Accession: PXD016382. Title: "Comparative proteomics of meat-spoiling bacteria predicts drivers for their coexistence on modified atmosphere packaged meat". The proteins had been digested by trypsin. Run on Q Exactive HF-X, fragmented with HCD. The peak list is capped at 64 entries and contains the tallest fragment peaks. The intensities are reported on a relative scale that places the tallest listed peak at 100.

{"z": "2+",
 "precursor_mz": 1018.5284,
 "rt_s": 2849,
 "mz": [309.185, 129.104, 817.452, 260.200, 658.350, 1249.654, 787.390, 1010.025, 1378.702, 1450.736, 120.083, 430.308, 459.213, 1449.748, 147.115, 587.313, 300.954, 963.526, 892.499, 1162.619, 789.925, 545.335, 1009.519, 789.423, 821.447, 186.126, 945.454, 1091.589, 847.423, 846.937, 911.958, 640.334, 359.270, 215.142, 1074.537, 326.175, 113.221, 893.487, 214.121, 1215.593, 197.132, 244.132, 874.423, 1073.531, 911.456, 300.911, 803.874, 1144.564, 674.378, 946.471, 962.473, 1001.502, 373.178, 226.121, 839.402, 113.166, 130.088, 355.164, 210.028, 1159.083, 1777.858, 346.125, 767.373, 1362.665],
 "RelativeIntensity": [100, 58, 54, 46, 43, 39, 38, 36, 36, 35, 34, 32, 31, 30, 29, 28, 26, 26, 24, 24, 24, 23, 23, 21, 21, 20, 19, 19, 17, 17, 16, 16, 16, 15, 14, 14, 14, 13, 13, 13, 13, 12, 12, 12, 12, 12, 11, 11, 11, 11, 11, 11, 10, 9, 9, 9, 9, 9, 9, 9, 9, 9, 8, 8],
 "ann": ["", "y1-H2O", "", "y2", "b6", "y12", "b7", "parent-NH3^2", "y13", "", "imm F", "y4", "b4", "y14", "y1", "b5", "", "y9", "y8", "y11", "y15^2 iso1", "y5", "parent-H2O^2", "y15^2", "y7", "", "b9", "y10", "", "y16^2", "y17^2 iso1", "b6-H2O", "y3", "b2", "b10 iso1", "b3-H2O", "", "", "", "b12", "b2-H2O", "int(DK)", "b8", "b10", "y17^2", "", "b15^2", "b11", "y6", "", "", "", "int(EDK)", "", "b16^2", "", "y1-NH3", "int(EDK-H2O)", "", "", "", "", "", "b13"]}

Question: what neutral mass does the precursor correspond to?
Take the m/z, subtract 1.00728, multiply what remains by 2, and you get 2035.042 Da.

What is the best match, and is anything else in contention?
LTEDKAESAQAAFEDAVIK (99%)

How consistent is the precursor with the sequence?
By calculation the m/z is 1018.5128, which means an error of +15.4 ppm.

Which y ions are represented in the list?
y1, y2, y3, y4, y5, y6, y7, y8, y9, y10, y11, y12, y13, y14, y15, y16 and y17.

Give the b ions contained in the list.
b2, b4, b5, b6, b7, b8, b9, b10, b11, b12, b13, b15 and b16.